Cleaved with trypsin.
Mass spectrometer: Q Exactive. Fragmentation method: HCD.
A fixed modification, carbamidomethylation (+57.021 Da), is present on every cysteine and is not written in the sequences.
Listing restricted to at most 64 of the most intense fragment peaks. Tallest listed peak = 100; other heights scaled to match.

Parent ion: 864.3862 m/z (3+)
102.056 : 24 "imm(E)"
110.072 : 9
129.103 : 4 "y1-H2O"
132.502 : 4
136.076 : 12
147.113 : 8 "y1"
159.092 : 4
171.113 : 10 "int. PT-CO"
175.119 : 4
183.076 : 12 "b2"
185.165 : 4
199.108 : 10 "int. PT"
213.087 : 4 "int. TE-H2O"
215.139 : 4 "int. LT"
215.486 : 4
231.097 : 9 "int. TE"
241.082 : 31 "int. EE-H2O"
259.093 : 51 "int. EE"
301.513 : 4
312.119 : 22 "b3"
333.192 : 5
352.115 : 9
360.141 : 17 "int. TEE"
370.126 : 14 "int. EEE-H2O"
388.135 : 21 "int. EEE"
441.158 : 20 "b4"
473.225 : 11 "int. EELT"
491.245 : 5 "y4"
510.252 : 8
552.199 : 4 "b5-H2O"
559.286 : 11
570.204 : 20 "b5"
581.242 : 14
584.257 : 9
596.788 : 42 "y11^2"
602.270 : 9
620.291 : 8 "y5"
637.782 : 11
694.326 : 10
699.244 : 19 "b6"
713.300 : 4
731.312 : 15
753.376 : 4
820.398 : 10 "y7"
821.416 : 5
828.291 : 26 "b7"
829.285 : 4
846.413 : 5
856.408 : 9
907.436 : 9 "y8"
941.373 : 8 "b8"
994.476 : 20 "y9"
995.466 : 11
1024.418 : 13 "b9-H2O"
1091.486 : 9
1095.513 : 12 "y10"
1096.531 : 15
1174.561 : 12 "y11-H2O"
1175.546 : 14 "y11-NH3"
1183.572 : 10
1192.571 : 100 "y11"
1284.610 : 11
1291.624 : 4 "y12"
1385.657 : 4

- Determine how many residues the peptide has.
  It contains 23 residues.

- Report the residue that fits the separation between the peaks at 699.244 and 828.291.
  A difference of 129.047 is observed; it matches glutamate (E), residue mass 129.043.

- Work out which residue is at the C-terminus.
  Lysine [K].

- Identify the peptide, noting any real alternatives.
  (pyro)-QAEEEEELTEEVPTSSTVENTEK
Estimated confidence: high, 99%

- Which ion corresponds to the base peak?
  m/z 1192.571: y11, the last 11 residues (PTSSTVENTEK), charge 1+.

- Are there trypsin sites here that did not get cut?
  None present.